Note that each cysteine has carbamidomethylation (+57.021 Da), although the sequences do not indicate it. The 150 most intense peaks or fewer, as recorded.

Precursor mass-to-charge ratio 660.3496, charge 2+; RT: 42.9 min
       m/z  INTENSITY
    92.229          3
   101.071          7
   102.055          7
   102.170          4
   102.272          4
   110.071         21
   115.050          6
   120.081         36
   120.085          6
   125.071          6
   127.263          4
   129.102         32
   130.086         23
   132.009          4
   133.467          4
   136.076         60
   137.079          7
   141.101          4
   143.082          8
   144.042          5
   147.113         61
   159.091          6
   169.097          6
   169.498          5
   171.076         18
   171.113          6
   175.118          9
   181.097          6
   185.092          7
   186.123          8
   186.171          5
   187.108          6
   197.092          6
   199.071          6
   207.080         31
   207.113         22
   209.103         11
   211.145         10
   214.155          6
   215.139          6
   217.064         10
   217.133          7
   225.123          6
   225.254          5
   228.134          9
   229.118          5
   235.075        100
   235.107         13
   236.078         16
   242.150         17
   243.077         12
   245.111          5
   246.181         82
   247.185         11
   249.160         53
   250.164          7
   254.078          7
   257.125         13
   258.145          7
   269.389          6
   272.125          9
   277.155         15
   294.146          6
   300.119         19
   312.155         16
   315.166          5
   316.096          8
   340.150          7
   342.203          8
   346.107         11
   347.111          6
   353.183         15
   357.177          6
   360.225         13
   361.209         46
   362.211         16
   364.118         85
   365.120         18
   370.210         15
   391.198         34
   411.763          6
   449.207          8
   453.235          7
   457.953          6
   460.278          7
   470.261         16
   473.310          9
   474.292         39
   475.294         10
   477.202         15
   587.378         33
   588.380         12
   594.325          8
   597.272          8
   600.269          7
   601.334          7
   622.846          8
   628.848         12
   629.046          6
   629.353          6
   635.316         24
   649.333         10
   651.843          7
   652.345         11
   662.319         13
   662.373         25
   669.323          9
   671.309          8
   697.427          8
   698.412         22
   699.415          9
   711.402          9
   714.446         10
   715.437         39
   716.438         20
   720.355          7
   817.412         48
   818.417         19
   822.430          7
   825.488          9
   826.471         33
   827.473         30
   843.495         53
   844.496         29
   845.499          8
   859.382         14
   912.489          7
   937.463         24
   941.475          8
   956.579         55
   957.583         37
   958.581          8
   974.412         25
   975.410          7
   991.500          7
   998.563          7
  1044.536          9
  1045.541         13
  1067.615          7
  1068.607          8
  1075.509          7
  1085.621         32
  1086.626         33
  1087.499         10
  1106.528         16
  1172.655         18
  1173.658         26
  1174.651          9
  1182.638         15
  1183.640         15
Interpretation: M(ox)SELQQLLN(deam)VK
Confidence: very high, 99%
Precursor error: +3.3 ppm
Explained intensity: 54%
Backbone bonds with an ion: 10 of 10
Measured neutral mass: 1318.685 Da
Order taken from the database: none
Matched peaks: 101.071 imm. Q | 102.055 imm. E | 129.102 y1-H2O | 130.086 y1-NH3 | 147.113 y1 | 171.076 b2-CH4SO | 207.080 a2 | 214.155 int. LQ-CO | 217.064 b2-H2O | 229.118 int. LN(deam) | 235.075 b2 | 236.078 b2 M+1 | 242.150 int. LQ | 246.181 y2 | 247.185 y2 M+1 | 257.125 int. QQ | 300.119 b3-CH4SO | 342.203 int. LLN(deam) | 346.107 b3-H2O | 361.209 y3 | 362.211 y3 M+1 | 364.118 b3 | 365.120 b3 M+1 | 370.210 int. LQQ | 449.207 a4 | 470.261 int. QLLN(deam) | 474.292 y4 | 475.294 y4 M+1 | 477.202 b4 | 587.378 y5 | 588.380 y5 M+1 | 669.323 b6-CH4SO | 698.412 y6-NH3 | 699.415 y6-NH3 M+1 | 715.437 y6 | 716.438 y6 M+1 | 826.471 y7-NH3 | 827.473 y7-NH3 M+1 | 843.495 y7 | 844.496 y7 M+1 | 845.499 y7 M+2 | 941.475 b8-H2O | 956.579 y8 | 957.583 y8 M+1 | 958.581 y8 M+2 | 1067.615 y9-H2O | 1085.621 y9 | 1086.626 y9 M+1 | 1172.655 y10 | 1173.658 y10 M+1 | 1174.651 y10 M+2

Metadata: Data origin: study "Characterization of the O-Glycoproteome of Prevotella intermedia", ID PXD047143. Organism: Prevotella intermedia ATCC 25611 = DSM 20706. Sample conditions: strain: ATCC 25611. enzyme=trypsin. Instrument of acquisition: Orbitrap Fusion Lumos.